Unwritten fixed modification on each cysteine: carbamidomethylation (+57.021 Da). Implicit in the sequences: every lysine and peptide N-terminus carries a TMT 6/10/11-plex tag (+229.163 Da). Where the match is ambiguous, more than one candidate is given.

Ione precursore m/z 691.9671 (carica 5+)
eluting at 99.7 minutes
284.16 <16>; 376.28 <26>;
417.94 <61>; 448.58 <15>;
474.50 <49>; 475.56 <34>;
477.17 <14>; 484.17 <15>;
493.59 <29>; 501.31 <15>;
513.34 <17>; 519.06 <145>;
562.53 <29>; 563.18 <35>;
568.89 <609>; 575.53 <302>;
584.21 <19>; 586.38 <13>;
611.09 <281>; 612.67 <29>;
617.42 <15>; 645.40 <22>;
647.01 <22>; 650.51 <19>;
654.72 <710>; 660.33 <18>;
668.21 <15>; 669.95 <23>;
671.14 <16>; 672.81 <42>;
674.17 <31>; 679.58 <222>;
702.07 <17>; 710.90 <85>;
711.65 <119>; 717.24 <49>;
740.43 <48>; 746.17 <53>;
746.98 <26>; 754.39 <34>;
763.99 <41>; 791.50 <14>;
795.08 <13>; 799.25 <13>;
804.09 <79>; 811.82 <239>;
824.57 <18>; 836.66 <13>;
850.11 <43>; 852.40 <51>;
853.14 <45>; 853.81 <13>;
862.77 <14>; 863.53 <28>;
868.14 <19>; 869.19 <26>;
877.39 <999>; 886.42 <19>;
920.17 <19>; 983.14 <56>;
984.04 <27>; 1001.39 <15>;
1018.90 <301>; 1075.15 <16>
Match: VADALTN[Deamidated]AVAHVDDMPNALSALSDLHAHK
ID confidence: 55%
Next best: VADALTNAVAHVDDMPN[Deamidated]ALSALSDLHAHK, 30%; something else, 15%
Positional isomers that this scan does not fully resolve.
Protein: Hemoglobin subunit alpha (HBA1, P69905) | Neutral mass: 3454.799 Da
Fragment annotation for the first candidate:
y1	376.28
y5++	417.94
y7++	519.06
y8++	575.53
y9++	611.09
y10++	654.72
y11++	710.90
b13++	754.39
b14++	811.82
b15++	877.39
b17++	983.14
b18++	1018.90

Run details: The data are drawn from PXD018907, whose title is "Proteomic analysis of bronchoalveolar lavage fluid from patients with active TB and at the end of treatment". The sample comes from Homo sapiens. Experimental condition: material: bronchoalveolar lavage fluid supernatant; mixed groups: active TB pretreatment and end of treatment in one TMT set; extract: albumin and IgG depleted, C18 StageTip fractionated peptides; fraction: fraction 8. Protein digestion was performed with trypsin. Instrument: Orbitrap Fusion Lumos; fragmentation: CID. The fragment scans are low resolution (about ±0.5 m/z).